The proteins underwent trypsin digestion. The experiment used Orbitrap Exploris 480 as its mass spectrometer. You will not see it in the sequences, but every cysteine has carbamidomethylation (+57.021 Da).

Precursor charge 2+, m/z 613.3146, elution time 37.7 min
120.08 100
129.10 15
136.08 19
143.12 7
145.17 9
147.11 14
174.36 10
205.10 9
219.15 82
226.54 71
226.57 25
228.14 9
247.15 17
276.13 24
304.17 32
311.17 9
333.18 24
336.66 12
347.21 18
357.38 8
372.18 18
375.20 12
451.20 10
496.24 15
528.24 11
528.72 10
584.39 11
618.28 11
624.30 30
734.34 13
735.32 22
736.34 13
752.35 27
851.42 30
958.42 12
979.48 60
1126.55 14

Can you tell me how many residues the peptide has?
12 residues.

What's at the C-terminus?
Lysine (K).

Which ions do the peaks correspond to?
147.11 [y1]; 333.18 [y3]; 496.24 [y4]; 624.30 [y6]; 752.35 [y7]; 851.42 [y8]; 979.48 [y10]; 1126.55 [y11]; 247.15 [b2]; 304.17 [b3]; 375.20 [b4]; 129.10 [y1-H2O]; 734.34 [y7-H2O]; 735.32 [y7-NH3]; 219.15 [a2]; 347.21 [a4]; 205.10 [int(FG)]; 228.14 [int(VQ)]; 276.13 [int(FGA)]; 120.08 [immonium F]; 136.08 [immonium Y]

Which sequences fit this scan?
VFGAVQGAYADK, firm, 99%

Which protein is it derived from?
NAD-binding protein (FOMPIDRAFT_159638, S8FUZ9, Fomitopsis schrenkii), residues 88 to 99.

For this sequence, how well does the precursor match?
The error is +0.6 ppm relative to the theoretical m/z of 613.3142.

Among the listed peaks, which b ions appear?
b2, b3 and b4.

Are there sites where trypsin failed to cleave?
No site was missed.